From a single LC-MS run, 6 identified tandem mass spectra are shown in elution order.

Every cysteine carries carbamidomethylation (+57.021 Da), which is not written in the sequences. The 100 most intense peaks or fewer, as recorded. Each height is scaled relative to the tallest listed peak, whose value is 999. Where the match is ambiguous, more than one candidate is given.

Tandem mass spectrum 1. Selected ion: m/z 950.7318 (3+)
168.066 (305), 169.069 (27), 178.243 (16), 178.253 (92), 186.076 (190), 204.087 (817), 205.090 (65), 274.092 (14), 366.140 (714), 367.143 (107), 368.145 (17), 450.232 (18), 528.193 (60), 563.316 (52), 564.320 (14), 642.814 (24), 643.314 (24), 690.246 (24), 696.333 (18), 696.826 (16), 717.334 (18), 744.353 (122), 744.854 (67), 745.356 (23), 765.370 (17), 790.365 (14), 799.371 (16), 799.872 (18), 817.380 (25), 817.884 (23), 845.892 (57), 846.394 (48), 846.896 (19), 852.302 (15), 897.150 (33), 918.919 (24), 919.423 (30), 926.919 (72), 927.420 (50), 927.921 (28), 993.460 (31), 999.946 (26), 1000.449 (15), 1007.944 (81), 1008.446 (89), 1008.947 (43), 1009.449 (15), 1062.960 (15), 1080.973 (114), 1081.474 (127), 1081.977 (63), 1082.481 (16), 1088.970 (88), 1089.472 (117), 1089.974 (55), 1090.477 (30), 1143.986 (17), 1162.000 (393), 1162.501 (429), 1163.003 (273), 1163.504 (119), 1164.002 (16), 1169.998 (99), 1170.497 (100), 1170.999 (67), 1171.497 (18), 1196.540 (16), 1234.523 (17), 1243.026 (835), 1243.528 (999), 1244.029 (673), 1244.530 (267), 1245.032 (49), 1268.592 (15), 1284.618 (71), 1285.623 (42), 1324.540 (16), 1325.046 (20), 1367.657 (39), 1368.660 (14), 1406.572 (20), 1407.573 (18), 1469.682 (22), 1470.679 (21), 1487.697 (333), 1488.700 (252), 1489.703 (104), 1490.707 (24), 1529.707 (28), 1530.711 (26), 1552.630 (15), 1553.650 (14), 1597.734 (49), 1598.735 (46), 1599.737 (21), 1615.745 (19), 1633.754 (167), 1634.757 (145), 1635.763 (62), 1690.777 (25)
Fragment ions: 450.23 y4, 563.32 y5, 765.37 y7, 993.46 y9, 817.38 b7-H2O, 168.07 HexNAc-2H2O oxonium, 186.08 HexNAc-H2O oxonium, 204.09 HexNAc oxonium, 366.14 HexHexNAc oxonium, 528.19 Hex2HexNAc oxonium, 642.81 Y0^2, 744.35 Y1^2, 845.89 Y2^2, 918.92 Y2+Fuc^2, 926.92 Y3^2, 1007.94 Y4^2, 1088.97 Y5^2, 1284.62 Y0, 1487.70 Y1, 1633.75 Y1+Fuc, 1690.78 Y2, 169.07 HexNAc-2H2O oxonium 13C, 205.09 HexNAc oxonium 13C, 367.14 HexHexNAc oxonium 13C, 368.15 HexHexNAc oxonium 13C2, 564.32 y5 13C, 643.31 Y0^2 13C, 744.85 Y1^2 13C, 745.36 Y1^2 13C2, 846.39 Y2^2 13C, 846.90 Y2^2 13C2, 919.42 Y2+Fuc^2 13C, 927.42 Y3^2 13C, 927.92 Y3^2 13C2, 1008.45 Y4^2 13C, 1008.95 Y4^2 13C2, 1009.45 Y4^2 13C3, 1089.47 Y5^2 13C, 1089.97 Y5^2 13C2, 1090.48 Y5^2 13C3, 1285.62 Y0 13C, 1488.70 Y1 13C, 1489.70 Y1 13C2, 1490.71 Y1 13C3, 1634.76 Y1+Fuc 13C, 1635.76 Y1+Fuc 13C2
Peptide call: YKN(+1565.56)NSDISSTR, 0.90

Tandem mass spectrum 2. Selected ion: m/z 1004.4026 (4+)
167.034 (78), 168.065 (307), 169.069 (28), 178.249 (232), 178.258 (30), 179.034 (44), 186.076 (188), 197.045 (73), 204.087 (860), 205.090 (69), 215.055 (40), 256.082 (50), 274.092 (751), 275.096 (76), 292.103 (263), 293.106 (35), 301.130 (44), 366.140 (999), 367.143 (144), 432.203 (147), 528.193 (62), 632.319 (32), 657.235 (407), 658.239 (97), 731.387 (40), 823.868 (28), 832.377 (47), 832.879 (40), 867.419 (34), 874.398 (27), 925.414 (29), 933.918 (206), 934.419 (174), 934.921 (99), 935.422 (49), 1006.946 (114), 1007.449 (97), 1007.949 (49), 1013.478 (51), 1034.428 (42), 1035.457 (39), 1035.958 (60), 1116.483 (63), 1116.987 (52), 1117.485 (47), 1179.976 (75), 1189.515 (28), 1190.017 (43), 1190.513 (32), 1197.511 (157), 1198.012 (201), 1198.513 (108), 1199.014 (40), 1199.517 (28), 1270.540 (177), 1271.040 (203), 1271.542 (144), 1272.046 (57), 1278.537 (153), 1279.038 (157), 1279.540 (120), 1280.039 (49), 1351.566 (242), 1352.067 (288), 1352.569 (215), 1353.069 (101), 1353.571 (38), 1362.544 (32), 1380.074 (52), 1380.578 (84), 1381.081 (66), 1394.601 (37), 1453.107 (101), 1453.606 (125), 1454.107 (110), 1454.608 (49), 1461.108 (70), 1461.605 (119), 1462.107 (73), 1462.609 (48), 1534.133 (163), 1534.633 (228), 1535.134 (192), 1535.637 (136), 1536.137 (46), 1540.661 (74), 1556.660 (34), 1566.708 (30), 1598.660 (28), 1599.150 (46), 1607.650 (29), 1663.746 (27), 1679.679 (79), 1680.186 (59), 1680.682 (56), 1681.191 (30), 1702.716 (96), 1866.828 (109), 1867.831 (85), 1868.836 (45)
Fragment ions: 432.20 y3, 632.32 y5, 731.39 y6, 301.13 b2, 168.07 HexNAc-2H2O oxonium, 186.08 HexNAc-H2O oxonium, 204.09 HexNAc oxonium, 274.09 NeuAc-H2O oxonium, 292.10 NeuAc oxonium, 366.14 HexHexNAc oxonium, 528.19 Hex2HexNAc oxonium, 657.24 HexHexNAcNeuAc oxonium, 832.38 Y0^2, 933.92 Y1^2, 1006.95 Y1+Fuc^2, 1035.46 Y2^2, 1116.48 Y3^2, 1197.51 Y4^2, 1278.54 Y5^2, 1663.75 Y0, 1866.83 Y1, 169.07 HexNAc-2H2O oxonium 13C, 205.09 HexNAc oxonium 13C, 275.10 NeuAc-H2O oxonium 13C, 293.11 NeuAc oxonium 13C, 367.14 HexHexNAc oxonium 13C, 658.24 HexHexNAcNeuAc oxonium 13C, 832.88 Y0^2 13C, 934.42 Y1^2 13C, 934.92 Y1^2 13C2, 935.42 Y1^2 13C3, 1007.45 Y1+Fuc^2 13C, 1007.95 Y1+Fuc^2 13C2, 1035.96 Y2^2 13C, 1116.99 Y3^2 13C, 1117.49 Y3^2 13C2, 1198.01 Y4^2 13C, 1198.51 Y4^2 13C2, 1199.01 Y4^2 13C3, 1279.04 Y5^2 13C, 1279.54 Y5^2 13C2, 1280.04 Y5^2 13C3, 1867.83 Y1 13C, 1868.84 Y1 13C2
Peptide call: HYTN(+2350.83)SSQDVTVPCR, 0.90

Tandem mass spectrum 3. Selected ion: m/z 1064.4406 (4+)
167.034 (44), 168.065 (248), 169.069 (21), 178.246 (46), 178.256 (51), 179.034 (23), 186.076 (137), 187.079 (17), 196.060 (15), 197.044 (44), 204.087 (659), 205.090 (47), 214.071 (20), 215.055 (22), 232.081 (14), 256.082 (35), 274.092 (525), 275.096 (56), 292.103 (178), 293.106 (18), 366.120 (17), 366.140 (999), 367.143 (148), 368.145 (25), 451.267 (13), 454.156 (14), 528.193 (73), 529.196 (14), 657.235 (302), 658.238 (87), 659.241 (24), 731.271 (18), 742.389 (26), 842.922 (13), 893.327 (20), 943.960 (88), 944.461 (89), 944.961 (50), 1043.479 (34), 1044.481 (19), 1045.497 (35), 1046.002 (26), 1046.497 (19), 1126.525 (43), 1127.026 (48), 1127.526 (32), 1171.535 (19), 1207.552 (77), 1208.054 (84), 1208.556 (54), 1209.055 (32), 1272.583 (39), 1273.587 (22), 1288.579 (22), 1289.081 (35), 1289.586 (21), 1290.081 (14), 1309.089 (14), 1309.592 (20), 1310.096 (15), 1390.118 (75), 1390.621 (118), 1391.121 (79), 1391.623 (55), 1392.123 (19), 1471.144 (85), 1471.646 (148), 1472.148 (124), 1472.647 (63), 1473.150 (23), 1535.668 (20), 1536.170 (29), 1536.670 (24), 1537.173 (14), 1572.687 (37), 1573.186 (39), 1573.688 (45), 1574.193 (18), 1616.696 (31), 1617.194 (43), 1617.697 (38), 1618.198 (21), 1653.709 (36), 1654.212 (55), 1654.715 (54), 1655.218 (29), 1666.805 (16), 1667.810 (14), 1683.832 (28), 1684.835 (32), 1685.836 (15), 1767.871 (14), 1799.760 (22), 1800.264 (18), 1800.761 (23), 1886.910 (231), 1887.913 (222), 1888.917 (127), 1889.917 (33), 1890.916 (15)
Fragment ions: 451.27 y3, 742.39 y5, 1043.48 y8, 1171.54 y9, 1272.58 y10, 168.07 HexNAc-2H2O oxonium, 186.08 HexNAc-H2O oxonium, 204.09 HexNAc oxonium, 274.09 NeuAc-H2O oxonium, 292.10 NeuAc oxonium, 366.14 HexHexNAc oxonium, 528.19 Hex2HexNAc oxonium, 657.24 HexHexNAcNeuAc oxonium, 943.96 Y1^2, 1045.50 Y2^2, 1126.53 Y3^2, 1207.55 Y4^2, 1288.58 Y5^2, 1683.83 Y0, 1886.91 Y1, 169.07 HexNAc-2H2O oxonium 13C, 187.08 HexNAc-H2O oxonium 13C, 205.09 HexNAc oxonium 13C, 275.10 NeuAc-H2O oxonium 13C, 293.11 NeuAc oxonium 13C, 367.14 HexHexNAc oxonium 13C, 368.15 HexHexNAc oxonium 13C2, 529.20 Hex2HexNAc oxonium 13C, 658.24 HexHexNAcNeuAc oxonium 13C, 659.24 HexHexNAcNeuAc oxonium 13C2, 944.46 Y1^2 13C, 944.96 Y1^2 13C2, 1044.48 y8 13C, 1046.00 Y2^2 13C, 1046.50 Y2^2 13C2, 1127.03 Y3^2 13C, 1127.53 Y3^2 13C2, 1208.05 Y4^2 13C, 1208.56 Y4^2 13C2, 1209.06 Y4^2 13C3, 1273.59 y10 13C, 1289.08 Y5^2 13C, 1289.59 Y5^2 13C2, 1290.08 Y5^2 13C3, 1684.84 Y0 13C, 1685.84 Y0 13C2, 1887.91 Y1 13C, 1888.92 Y1 13C2, 1889.92 Y1 13C3
Peptide call: LAN(+2569.90)LTQGEDQYYLR picked at isotope +1, 0.90

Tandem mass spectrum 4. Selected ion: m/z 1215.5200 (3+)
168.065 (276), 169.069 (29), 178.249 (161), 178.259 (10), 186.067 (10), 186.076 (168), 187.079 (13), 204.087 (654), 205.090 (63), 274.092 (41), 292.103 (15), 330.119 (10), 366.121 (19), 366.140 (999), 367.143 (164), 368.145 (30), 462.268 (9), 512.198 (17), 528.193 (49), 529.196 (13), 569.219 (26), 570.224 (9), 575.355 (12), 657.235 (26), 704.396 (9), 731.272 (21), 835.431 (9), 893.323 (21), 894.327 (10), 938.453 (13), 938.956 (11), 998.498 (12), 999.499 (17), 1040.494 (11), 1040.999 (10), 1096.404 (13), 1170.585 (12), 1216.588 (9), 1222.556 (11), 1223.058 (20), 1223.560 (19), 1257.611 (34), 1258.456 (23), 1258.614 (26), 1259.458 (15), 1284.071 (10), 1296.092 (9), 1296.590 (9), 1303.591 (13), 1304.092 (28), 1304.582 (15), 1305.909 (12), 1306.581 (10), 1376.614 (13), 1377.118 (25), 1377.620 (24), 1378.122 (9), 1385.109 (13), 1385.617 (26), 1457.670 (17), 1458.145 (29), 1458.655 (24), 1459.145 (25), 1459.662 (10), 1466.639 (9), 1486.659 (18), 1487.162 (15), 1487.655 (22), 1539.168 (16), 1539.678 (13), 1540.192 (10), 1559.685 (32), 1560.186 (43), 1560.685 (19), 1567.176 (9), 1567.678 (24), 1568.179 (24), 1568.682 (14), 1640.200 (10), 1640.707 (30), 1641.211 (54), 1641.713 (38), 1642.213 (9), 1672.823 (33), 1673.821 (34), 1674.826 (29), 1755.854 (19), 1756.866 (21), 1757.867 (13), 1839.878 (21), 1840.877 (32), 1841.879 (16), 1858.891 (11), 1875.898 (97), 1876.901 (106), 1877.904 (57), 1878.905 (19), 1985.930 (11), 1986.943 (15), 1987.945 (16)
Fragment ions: 575.36 y5, 998.50 y8, 1170.59 y10, 1257.61 y11, 1385.62 b13, 168.07 HexNAc-2H2O oxonium, 186.08 HexNAc-H2O oxonium, 204.09 HexNAc oxonium, 366.14 HexHexNAc oxonium, 512.20 HexHexNAcFuc oxonium, 528.19 Hex2HexNAc oxonium, 938.45 Y1^2, 1672.82 Y0, 1875.90 Y1, 169.07 HexNAc-2H2O oxonium 13C, 187.08 HexNAc-H2O oxonium 13C, 205.09 HexNAc oxonium 13C, 367.14 HexHexNAc oxonium 13C, 368.15 HexHexNAc oxonium 13C2, 529.20 Hex2HexNAc oxonium 13C, 938.96 Y1^2 13C, 1258.61 y11 13C, 1673.82 Y0 13C, 1674.83 Y0 13C2, 1876.90 Y1 13C, 1877.90 Y1 13C2, 1878.91 Y1 13C3
Peptide call: NTSISTAYMELSSLR plus an N-glycan near 1972 Da; its composition is open, 0.90

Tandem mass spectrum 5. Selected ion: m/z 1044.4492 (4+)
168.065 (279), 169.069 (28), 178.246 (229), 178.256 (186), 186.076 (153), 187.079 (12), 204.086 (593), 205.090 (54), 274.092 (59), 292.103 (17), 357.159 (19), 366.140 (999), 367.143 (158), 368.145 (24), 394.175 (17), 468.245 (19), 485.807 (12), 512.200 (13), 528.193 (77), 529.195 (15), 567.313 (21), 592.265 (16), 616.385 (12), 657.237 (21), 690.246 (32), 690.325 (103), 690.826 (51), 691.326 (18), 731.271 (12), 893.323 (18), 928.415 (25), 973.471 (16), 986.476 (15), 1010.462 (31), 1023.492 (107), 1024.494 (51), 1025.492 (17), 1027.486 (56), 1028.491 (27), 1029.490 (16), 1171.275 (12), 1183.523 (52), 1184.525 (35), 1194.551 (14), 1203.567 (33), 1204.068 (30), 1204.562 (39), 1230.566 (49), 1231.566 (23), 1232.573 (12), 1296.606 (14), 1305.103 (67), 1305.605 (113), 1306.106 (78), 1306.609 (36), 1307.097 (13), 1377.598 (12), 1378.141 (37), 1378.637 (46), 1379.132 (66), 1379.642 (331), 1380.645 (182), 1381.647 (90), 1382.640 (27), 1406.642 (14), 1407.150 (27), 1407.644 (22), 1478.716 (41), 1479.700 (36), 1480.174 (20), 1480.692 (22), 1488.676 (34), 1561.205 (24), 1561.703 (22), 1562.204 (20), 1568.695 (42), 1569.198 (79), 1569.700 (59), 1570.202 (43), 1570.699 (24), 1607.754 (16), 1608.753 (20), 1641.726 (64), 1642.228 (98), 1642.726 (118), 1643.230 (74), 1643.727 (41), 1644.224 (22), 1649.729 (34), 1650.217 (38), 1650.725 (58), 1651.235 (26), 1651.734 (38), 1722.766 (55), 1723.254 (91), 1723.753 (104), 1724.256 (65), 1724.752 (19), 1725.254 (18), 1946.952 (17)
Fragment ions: 394.18 y3, 1023.49 y9, 1183.52 y10, 592.27 y10^2, 1379.64 y12, 690.33 y12^2, 1478.72 y13, 1607.75 y14, 973.47 y17^2, 928.42 b8, 1027.49 b9, 1010.46 b9-NH3, 168.07 HexNAc-2H2O oxonium, 186.08 HexNAc-H2O oxonium, 204.09 HexNAc oxonium, 366.14 HexHexNAc oxonium, 512.20 HexHexNAcFuc oxonium, 528.19 Hex2HexNAc oxonium, 1203.57 Y0^2, 1305.10 Y1^2, 1378.14 Y1+Fuc^2, 1406.64 Y2^2, 1568.70 Y4^2, 1649.73 Y5^2, 357.16 int PVC, 468.25 int PQLE, 567.31 int PQLEV, 169.07 HexNAc-2H2O oxonium 13C, 187.08 HexNAc-H2O oxonium 13C, 205.09 HexNAc oxonium 13C, 367.14 HexHexNAc oxonium 13C, 368.15 HexHexNAc oxonium 13C2, 529.20 Hex2HexNAc oxonium 13C, 690.83 y12^2 13C, 691.33 y12^2 13C2, 1024.49 y9 13C, 1025.49 y9 13C2, 1028.49 b9 13C, 1029.49 b9 13C2, 1184.53 y10 13C, 1204.07 Y0^2 13C, 1204.56 Y0^2 13C2, 1305.61 Y1^2 13C, 1306.11 Y1^2 13C2, 1306.61 Y1^2 13C3, 1378.64 Y1+Fuc^2 13C, 1379.13 Y1+Fuc^2 13C2, 1380.65 y12 13C, 1381.65 y12 13C2, 1382.64 y12 13C3, 1407.15 Y2^2 13C, 1407.64 Y2^2 13C2, 1569.20 Y4^2 13C, 1569.70 Y4^2 13C2, 1570.20 Y4^2 13C3, 1608.75 y14 13C
Peptide call: NVSCPQLEVPVCPSGFQLSCK plus an N-glycan near 1769 Da; its composition is open, 0.90

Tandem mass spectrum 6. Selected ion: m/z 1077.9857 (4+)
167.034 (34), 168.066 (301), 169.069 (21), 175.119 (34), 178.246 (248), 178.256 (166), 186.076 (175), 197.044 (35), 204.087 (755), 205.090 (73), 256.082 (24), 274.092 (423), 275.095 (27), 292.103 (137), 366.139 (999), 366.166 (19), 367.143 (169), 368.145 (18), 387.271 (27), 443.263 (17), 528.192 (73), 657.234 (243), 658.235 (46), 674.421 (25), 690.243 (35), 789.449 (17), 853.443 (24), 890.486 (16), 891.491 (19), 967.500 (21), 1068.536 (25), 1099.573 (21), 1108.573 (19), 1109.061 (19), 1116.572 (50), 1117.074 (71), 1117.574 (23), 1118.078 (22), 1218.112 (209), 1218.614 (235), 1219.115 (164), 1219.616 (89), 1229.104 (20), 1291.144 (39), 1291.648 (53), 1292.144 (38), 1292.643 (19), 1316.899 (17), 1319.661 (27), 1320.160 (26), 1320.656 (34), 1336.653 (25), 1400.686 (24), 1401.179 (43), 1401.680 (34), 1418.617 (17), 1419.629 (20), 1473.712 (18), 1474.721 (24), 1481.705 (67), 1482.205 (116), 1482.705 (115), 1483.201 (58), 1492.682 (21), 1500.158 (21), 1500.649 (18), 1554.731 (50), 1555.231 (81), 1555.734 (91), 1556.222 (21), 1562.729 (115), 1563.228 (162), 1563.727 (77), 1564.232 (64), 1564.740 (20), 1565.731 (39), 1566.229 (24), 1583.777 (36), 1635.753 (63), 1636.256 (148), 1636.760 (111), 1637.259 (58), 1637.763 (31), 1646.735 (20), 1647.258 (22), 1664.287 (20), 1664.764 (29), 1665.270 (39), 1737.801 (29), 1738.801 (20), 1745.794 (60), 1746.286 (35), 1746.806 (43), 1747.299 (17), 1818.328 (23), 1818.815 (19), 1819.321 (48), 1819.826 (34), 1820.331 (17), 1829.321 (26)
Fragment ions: 175.12 y1, 387.27 y3, 674.42 y6, 789.45 y7, 890.49 y8, 853.44 b8, 1099.57 b10, 1116.57 y10-NH3, 168.07 HexNAc-2H2O oxonium, 186.08 HexNAc-H2O oxonium, 204.09 HexNAc oxonium, 366.14 HexHexNAc oxonium, 528.19 Hex2HexNAc oxonium, 1218.11 Y1^2, 1291.14 Y1+Fuc^2, 1319.66 Y2^2, 1400.69 Y3^2, 1481.71 Y4^2, 1562.73 Y5^2, 169.07 HexNAc-2H2O oxonium 13C, 205.09 HexNAc oxonium 13C, 367.14 HexHexNAc oxonium 13C, 368.15 HexHexNAc oxonium 13C2, 1117.57 y10-NH3 13C, 1218.61 Y1^2 13C, 1219.12 Y1^2 13C2, 1219.62 Y1^2 13C3, 1291.65 Y1+Fuc^2 13C, 1292.14 Y1+Fuc^2 13C2, 1292.64 Y1+Fuc^2 13C3, 1320.16 Y2^2 13C, 1320.66 Y2^2 13C2, 1401.18 Y3^2 13C, 1401.68 Y3^2 13C2, 1482.21 Y4^2 13C, 1482.71 Y4^2 13C2, 1483.20 Y4^2 13C3, 1563.23 Y5^2 13C, 1563.73 Y5^2 13C2, 1564.23 Y5^2 13C3
Peptide call: LDAPTNLQFVNETDSTVLVR with an N-glycan of about 2077 Da, composition not settled, 0.90

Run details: Organism: Homo sapiens. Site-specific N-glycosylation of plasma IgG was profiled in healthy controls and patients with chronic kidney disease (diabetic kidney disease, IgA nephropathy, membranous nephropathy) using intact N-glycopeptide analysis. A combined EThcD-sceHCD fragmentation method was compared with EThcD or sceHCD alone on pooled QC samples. Protein cleavage by trypsin. Spectra from Orbitrap Fusion Lumos, fragmentation method HCD.